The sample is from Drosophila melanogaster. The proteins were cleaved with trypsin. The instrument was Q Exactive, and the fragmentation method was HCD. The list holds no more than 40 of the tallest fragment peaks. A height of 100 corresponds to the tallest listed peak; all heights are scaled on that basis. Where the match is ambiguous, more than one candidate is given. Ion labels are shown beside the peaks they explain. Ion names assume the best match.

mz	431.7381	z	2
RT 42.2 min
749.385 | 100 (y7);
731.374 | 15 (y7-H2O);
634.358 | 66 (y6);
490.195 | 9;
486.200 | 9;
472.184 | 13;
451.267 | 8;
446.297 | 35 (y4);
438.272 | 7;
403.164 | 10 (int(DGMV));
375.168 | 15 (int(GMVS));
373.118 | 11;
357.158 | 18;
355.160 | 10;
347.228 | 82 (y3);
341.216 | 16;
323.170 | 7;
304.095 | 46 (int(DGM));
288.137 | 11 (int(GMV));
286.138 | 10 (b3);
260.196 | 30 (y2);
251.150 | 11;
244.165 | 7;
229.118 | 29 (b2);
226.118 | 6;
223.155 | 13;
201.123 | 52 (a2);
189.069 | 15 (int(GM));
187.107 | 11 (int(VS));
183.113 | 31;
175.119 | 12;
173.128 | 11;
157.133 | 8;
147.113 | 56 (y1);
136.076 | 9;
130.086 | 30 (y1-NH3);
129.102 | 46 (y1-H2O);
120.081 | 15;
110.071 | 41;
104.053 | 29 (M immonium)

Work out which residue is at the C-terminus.
The residue is lysine (K).

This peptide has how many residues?
It has 8 residues.

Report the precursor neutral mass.
Result 861.462 Da; calc: (m/z − 1.00728) × 2.

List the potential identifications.
IDGMVSLK, very strong

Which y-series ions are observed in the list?
y1, y2, y3, y4, y6 and y7.

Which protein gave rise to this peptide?
MIP01221p (SC35-RB, C1C547), residues 19 to 26 (other genes whose proteins hold it: 1).

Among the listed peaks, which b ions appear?
b2 and b3.

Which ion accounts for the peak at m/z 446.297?
m/z: 446.297 | Ion: y4 | Description: the last 4 residues (VSLK), charge 1+